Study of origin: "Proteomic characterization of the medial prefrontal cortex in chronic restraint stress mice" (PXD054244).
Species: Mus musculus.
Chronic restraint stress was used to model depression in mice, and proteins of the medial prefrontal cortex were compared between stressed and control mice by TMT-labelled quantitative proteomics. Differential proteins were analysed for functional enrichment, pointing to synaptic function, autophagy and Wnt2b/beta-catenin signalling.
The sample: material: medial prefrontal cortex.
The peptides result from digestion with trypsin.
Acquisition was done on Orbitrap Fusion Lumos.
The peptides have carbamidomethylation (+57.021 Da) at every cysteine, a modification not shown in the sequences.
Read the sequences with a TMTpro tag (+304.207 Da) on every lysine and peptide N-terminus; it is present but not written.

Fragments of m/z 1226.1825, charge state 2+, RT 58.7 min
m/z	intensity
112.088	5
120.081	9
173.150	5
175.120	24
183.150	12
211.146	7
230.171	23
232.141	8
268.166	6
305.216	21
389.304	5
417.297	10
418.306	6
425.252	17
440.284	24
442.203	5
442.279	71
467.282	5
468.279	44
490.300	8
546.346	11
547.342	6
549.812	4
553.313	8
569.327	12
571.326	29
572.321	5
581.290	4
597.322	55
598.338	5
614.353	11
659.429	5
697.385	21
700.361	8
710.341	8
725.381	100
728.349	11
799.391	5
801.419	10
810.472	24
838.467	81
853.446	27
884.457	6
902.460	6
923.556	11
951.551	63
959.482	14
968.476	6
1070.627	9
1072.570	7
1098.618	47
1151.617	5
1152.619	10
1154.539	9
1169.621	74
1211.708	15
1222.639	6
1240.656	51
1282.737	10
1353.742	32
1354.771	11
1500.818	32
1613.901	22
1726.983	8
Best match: YEQLLFLAPLGTTEEPLGR
How sure: 0.99
Modified residues: only the fixed ones; Precursor mass error: +5.0 ppm; Backbone bonds with an ion: 17 of 18; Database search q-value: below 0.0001; Source protein: Arf-GAP with GTPase, ANK repeat and PH domain-containing protein 2 (Agap2, Q3UHD9); Species: Mus musculus; Measured neutral mass: 2450.350 Da; Stretches of unproven order: P16-L17
Annotated peaks: 112.088 immonium R-NH3 | 120.081 immonium F | 175.120 y1 | 183.150 internal-PL-CO | 211.146 internal-PL | 232.141 y2 | 268.166 internal-PLG | 305.216 intact tag | 425.252 y4-NH3 | 440.284 a1 | 442.279 y4 | 468.279 b1 | 553.313 y5-H2O | 569.327 a2 | 571.326 y5 | 597.322 b2 | 697.385 a3 | 700.361 y6 | 725.381 b3 | 801.419 y7 | 810.472 a4 | 838.467 b4 | 884.457 y8-H2O | 902.460 y8 | 923.556 a5 | 951.551 b5 | 959.482 y9 | 1070.627 a6 | 1072.570 y10 | 1098.618 b6 | 1151.617 y11-H2O | 1169.621 y11 | 1211.708 b7 | 1222.639 y12-H2O | 1240.656 y12 | 1282.737 b8 | 1353.742 y13 | 1500.818 y14 | 1613.901 y15 | 1726.983 y16
Probable second peptide in the scan: IEIESFFEGEDFSETLTR, 2+, precursor 1227.11. Ions: 490.300 y4 | 547.342 b2 | 853.446 y7 | 968.476 y8 | 1154.539 y10